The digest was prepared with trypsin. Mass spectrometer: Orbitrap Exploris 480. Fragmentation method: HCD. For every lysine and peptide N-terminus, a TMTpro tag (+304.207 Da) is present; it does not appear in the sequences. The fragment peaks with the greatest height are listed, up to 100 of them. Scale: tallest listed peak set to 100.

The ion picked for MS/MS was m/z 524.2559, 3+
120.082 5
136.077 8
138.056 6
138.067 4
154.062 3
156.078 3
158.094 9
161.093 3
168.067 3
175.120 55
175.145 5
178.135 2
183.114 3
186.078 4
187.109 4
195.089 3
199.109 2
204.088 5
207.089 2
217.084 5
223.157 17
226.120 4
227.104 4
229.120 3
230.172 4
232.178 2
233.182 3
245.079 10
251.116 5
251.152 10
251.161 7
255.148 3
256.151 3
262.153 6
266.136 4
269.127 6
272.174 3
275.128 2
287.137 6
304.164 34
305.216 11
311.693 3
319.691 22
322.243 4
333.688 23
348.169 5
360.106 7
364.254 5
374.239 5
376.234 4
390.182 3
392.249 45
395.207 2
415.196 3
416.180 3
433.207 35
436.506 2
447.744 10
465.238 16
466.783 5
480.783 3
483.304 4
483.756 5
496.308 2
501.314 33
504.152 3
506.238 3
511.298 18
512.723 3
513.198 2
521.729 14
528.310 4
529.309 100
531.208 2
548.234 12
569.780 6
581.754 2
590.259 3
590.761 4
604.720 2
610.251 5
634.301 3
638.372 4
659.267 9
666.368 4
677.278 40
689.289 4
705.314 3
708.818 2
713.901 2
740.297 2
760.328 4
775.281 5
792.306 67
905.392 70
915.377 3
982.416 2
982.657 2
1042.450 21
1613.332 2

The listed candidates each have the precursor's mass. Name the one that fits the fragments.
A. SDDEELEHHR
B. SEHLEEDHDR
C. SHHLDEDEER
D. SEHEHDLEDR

Option C: SHHLDEDEER. Match counts for b and y ions: 3 for A, 3 for B, 17 for C and 3 for D.

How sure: near certain
Identified fragments:
- 158.094: y1-NH3
- 175.120: y1
- 217.084: internal-DE-CO
- 223.157: internal-HL-CO
- 229.120: internal-LD
- 245.079: internal-DE
- 251.152: internal-HL
- 256.151: b2-H2O^2
- 275.128: internal-HH
- 287.137: y2-NH3
- 304.164: y2
- 305.216: cleaved tag
- 333.688: b3^2
- 360.106: internal-DED
- 364.254: a1
- 392.249: b1
- 415.196: y3-H2O
- 416.180: y3-NH3
- 433.207: y3
- 447.744: b5^2
- 501.314: a2
- 511.298: b2-H2O
- 512.723: y8-H2O^2
- 521.729: y8^2
- 529.309: b2
- 531.208: y4-NH3
- 548.234: y4
- 569.780: b7^2
- 590.259: y9^2
- 590.761: y9^2 isotope
- 634.301: b8^2
- 638.372: a3
- 659.267: y5-H2O
- 666.368: b3
- 677.278: y5
- 775.281: y6-NH3
- 792.306: y6
- 905.392: y7
- 1042.450: y8